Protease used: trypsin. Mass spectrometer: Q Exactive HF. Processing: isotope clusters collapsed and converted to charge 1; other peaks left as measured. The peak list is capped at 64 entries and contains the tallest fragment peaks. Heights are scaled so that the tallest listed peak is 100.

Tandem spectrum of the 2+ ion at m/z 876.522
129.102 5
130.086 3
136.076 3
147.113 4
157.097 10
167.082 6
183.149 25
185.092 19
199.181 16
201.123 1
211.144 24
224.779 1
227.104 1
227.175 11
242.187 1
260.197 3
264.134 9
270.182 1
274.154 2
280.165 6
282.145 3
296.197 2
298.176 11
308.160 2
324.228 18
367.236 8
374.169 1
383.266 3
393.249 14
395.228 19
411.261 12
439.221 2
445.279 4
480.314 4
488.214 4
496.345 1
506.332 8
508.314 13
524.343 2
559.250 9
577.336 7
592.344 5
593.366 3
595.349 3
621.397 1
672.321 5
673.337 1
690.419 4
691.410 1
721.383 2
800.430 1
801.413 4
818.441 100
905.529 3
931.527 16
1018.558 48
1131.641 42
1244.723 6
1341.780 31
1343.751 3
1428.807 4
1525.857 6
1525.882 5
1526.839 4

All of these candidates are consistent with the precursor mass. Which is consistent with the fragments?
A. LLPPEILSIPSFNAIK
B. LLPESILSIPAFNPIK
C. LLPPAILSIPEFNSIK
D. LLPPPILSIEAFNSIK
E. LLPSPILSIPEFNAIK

Answer: E
b and y ions that find a matching peak: 8 for A, 6 for B, 6 for C, 6 for D and 18 for E.

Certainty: very strong, 99%
Marked peaks: 129.102 (y1-H2O) | 130.086 (y1-NH3) | 147.113 (y1) | 157.097 (internal PS-CO) | 167.082 (internal PS-H2O) | 183.149 (internal LP-CO) | 185.092 (internal PS) | 199.181 (a2) | 201.123 (internal LS) | 211.144 (internal LP) | 227.104 (internal PE) | 227.175 (b2) | 242.187 (y2-H2O) | 260.197 (y2) | 264.134 (internal PSP-H2O) | 280.165 (internal LPS-H2O) | 282.145 (internal PSP) | 298.176 (internal LPS) | 324.228 (b3) | 374.169 (internal PEF) | 383.266 (a4) | 393.249 (b4-H2O) | 395.228 (internal LPSP) | 411.261 (b4) | 445.279 (y4) | 488.214 (internal PEFN) | 508.314 (b5) | 524.343 (internal PILSI) | 559.250 (internal PEFNA) | 592.344 (y5) | 595.349 (internal PSPILS) | 621.397 (b6) | 721.383 (y6) | 800.430 (y7-H2O) | 801.413 (y7-NH3) | 818.441 (y7) | 931.527 (y8) | 1018.558 (y9) | 1131.641 (y10) | 1244.723 (y11) | 1341.780 (y12) | 1428.807 (y13) | 1525.857 (y14)